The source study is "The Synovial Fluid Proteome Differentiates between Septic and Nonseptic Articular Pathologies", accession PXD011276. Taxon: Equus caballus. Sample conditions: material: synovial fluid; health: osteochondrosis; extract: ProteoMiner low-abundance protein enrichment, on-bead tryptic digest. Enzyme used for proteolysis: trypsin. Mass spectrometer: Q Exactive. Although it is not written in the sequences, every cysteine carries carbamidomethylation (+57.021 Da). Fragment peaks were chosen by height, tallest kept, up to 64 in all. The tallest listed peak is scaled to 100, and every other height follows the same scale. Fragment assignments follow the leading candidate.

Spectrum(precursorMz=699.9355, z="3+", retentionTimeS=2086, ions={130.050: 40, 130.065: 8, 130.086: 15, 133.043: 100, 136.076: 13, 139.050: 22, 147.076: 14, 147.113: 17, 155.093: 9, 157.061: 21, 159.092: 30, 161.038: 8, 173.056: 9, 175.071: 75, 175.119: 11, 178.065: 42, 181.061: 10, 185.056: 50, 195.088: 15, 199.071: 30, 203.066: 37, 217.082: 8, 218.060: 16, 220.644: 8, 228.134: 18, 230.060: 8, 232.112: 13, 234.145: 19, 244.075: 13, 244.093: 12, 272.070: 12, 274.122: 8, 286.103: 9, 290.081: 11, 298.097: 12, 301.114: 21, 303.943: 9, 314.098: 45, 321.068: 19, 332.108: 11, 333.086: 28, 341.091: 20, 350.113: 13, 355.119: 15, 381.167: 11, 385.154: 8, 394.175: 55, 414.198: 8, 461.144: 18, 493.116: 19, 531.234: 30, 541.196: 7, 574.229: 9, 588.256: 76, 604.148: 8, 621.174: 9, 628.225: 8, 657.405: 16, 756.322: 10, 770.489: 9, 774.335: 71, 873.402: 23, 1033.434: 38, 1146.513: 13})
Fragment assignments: 147.11 (y1 +K), 234.15 (y2 +S), 394.18 (y3 +C), 531.23 (y4 +H), 588.26 (y5 +G), 774.34 (y6 +W), 873.40 (y7 +V), 1033.43 (y8 +C), 1146.51 (y9 +L), 203.07 (b2 +DS), 332.11 (b3 +E), 130.09 (y1-NH3), 756.32 (y6-H2O), 185.06 (b2-H2O), 314.10 (b3-H2O), 175.07 (a2), 173.06 (int(GD)), 195.09 (int(GH)), 199.07 (int(SE-H2O)), 217.08 (int(SE)), 218.06 (int(CG)), 244.09 (int(DQ)), 272.07 (int(EC-H2O)), 274.12 (int(LC)), 290.08 (int(EC)), 298.10 (int(HC)), 301.11 (int(GDQ)), 321.07 (int(CC)), 333.09 (int(CGD)), 355.12 (int(GHC)), 381.17 (int(WGH)), 414.20 (int(GDQL)), 461.14 (int(CGDQ)), 493.12 (int(CCGD)), 541.20 (int(WGHC)), 133.04 (imm. C(cam)), 159.09 (imm. W)
Top candidate: DSECCGDQLCVWGHCSK (prob. 99%)
Theoretical neutral mass: 2096.7809 Da; Protein: Dickkopf-related protein 3 (DKK3, F6WE78); Position in protein: 299-315; Organism: Equus caballus; Precursor neutral mass: 2096.785 Da